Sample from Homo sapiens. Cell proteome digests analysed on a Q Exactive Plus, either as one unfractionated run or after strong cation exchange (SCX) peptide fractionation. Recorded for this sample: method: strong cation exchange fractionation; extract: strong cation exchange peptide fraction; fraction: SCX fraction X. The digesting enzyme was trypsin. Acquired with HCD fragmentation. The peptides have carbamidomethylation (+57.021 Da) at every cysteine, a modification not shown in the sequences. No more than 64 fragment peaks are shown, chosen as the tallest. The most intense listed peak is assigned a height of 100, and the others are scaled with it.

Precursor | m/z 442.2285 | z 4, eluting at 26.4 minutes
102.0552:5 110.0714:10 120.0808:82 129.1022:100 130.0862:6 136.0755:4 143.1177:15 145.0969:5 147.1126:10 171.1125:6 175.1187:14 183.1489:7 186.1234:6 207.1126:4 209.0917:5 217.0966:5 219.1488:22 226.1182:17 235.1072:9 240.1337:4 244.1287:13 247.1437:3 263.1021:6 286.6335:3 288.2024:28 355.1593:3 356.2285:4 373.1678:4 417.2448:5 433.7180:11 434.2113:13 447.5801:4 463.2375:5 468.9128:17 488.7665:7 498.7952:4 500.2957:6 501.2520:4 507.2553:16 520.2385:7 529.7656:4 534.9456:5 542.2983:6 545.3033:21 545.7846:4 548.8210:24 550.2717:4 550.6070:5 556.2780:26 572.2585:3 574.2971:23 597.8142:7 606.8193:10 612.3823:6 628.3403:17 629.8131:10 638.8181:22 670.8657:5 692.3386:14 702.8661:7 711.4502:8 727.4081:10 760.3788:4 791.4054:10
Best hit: VFDKEGNGKVM(ox)GAELR
P(correct): 99%
Could also be: none found
Monoisotopic mass: 1764.8829 Da
Mass error: +1.1 ppm
Cleavages seen: 13 of 15
Taxon: Homo sapiens
Order not fixed by the main ion series: G8-K9, G12-A13
Fragment assignments:
175.1187 → y1
288.2024 → y2
417.2448 → y3
545.3033 → y5
692.3386 → y6
791.4054 → y7
488.7665 → y9++
545.7846 → y10++
574.2971 → y11++
638.8181 → y12++
702.8661 → y13++
468.9128 → y13+++
760.3788 → y14++
507.2553 → y14+++
556.2780 → y15+++
247.1437 → b2
628.3403 → y6-CH4SO
727.4081 → y7-CH4SO
542.2983 → y11-CH4SO++
606.8193 → y12-CH4SO++
629.8131 → y12-H2O++
670.8657 → y13-CH4SO++
219.1488 → a2
186.1234 → GK internal
235.1072 → FD-CO internal
244.1287 → DK internal
263.1021 → FD internal
520.2385 → FDKE internal
102.0552 → imm E
120.0808 → imm F